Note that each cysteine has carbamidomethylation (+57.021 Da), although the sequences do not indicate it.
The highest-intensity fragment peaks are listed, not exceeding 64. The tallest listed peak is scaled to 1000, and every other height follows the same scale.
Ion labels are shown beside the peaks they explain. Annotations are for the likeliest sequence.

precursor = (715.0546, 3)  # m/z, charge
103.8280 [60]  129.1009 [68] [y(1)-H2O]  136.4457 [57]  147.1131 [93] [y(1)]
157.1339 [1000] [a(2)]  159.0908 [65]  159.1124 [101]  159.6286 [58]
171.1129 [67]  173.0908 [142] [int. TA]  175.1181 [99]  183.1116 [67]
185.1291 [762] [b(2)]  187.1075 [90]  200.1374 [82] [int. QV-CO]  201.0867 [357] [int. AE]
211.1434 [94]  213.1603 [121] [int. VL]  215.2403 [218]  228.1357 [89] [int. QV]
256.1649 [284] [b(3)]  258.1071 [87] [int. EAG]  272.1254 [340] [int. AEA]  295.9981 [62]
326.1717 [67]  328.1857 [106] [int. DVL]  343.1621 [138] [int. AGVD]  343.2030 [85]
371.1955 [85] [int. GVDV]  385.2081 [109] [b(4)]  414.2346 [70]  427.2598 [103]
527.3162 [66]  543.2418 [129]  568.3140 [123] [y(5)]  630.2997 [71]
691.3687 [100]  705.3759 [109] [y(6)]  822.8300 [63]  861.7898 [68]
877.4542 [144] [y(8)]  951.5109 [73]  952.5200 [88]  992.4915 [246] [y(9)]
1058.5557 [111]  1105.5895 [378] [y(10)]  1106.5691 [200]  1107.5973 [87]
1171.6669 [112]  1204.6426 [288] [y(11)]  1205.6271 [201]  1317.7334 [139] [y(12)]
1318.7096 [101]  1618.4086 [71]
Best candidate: ALAEAGVDVLVIDTAHGHQVK 0.99
Modifications: none; Elemental formula: C94H155N27O30; Precursor mass error: -0.6 ppm; Matched intensity: 65%; Cleavages seen: 11 of 20; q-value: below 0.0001; Residues whose order the peaks leave open: A1-L2, A5-V9, T14-A15, G17-V20

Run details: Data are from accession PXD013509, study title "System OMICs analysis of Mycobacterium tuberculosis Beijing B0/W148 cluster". Sampled organism(s): Mycobacterium tuberculosis. Protease: trypsin. The spectra were recorded on Q Exactive.